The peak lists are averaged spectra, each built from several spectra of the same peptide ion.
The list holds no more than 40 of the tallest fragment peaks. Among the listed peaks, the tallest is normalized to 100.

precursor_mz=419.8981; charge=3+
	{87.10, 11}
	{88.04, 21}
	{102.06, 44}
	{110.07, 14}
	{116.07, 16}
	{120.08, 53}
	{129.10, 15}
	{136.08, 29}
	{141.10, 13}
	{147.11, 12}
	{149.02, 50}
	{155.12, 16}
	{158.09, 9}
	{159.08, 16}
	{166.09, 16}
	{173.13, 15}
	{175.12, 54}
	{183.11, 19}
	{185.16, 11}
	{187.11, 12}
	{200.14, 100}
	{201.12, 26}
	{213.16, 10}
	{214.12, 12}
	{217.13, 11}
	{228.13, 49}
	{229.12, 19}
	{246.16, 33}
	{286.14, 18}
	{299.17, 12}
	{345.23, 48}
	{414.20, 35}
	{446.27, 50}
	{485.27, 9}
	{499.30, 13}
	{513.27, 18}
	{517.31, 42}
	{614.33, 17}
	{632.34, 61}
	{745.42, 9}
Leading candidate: NIADVLDATVAR [high, 99%]
Elemental formula: C53H92N16O19
Calculated monoisotopic mass: 1256.6725 Da
Source protein: Replicative DNA helicase DnaB (dnaB, P0ACB0)
Organism: Escherichia coli
Annotation: 88.04 [immonium D] | 158.09 [y1-NH3] | 173.13 [int TV-CO] | 175.12 [y1] | 183.11 [int TV-H2O] | 185.16 [int VL-CO] | 200.14 [a2] | 201.12 [int TV] | 213.16 [int VL] | 228.13 [b2] | 229.12 [int LD] | 246.16 [y2] | 286.14 [int ADV] | 299.17 [b3] | 345.23 [y3] | 414.20 [b4] | 446.27 [y4] | 485.27 [a5] | 499.30 [y5-H2O] | 513.27 [b5] | 517.31 [y5] | 614.33 [y6-H2O] | 632.34 [y6] | 745.42 [y7]

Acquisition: Source species: Escherichia coli. Peptides were fragmented with HCD.